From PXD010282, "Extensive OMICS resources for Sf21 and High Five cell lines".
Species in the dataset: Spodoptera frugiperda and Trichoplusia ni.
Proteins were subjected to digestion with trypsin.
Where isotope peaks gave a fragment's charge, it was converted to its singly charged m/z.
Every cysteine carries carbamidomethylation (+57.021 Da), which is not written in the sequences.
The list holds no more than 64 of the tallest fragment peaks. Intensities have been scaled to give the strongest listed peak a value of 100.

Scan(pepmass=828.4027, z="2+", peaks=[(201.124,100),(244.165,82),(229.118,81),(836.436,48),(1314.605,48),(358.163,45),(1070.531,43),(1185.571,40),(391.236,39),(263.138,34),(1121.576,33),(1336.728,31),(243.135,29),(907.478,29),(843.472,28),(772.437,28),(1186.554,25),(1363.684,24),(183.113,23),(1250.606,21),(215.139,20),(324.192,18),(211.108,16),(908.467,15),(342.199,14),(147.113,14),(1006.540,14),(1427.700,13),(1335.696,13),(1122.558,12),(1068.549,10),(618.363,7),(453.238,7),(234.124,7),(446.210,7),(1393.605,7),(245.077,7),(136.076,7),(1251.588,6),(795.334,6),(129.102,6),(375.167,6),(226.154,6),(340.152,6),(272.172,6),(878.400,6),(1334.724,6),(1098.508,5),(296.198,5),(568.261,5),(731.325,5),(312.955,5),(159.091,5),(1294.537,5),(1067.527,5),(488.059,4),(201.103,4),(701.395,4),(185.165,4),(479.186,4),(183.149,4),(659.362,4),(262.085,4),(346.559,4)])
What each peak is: no assignments
Interpretation: no peptide assigned
Measured neutral mass: 1654.791 Da